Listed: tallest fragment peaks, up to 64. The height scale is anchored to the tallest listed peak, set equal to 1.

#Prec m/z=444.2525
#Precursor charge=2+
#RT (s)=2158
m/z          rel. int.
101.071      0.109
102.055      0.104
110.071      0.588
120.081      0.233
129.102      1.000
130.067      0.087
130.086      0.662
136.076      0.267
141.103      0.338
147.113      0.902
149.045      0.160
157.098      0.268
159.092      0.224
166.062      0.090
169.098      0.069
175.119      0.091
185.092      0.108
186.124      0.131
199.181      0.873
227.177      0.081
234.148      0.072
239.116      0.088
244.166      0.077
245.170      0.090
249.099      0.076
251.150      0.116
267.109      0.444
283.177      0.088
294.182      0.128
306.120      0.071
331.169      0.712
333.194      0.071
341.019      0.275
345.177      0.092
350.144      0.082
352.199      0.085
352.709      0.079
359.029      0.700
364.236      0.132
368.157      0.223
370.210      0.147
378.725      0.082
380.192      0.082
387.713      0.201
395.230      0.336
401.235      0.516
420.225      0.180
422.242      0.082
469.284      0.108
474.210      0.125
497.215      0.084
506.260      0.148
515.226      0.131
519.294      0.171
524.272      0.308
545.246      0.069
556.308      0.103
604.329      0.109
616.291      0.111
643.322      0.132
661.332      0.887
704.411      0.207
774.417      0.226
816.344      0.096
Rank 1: IIHETFK
Chance of being right: 0.99
Modifications: none; Calculated monoisotopic mass: 886.4913 Da; Backbone bonds with an ion: 6 of 6; Taxon: Bombyx mori; Measured neutral mass: 886.490 Da; Stretches of unproven order: none
Fragment assignments: imm(E) at 102.06, imm(H) at 110.07, imm(F) at 120.08, y1-H2O at 129.10, y1-NH3 at 130.09, y1 at 147.11, a2 at 199.18, b2 at 227.18, internal-HE-CO at 239.12, internal-HE-H2O at 249.10, internal-IH at 251.15, internal-HE at 267.11, y2 at 294.18, y5++ at 331.17, internal-HET-H2O at 350.14, b3 at 364.24, internal-HET at 368.16, internal-IHE at 380.19, y6++ at 387.71, y3 at 395.23, y4-H2O at 506.26, internal-HETF at 515.23, y4 at 524.27, y5-H2O at 643.32, y5 at 661.33, y6 at 774.42

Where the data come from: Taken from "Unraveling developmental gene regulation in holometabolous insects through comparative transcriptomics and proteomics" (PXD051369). The origin of the sample is Bombyx mori. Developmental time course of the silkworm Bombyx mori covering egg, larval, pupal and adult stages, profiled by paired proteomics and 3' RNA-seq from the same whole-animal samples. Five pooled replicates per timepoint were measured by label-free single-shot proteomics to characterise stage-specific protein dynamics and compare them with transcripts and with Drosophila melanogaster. Sample details: material: whole animal; time: egg, freshly laid (white); stage: egg. Digestion: trypsin. Spectra were recorded on Orbitrap Exploris 480 using HCD fragmentation.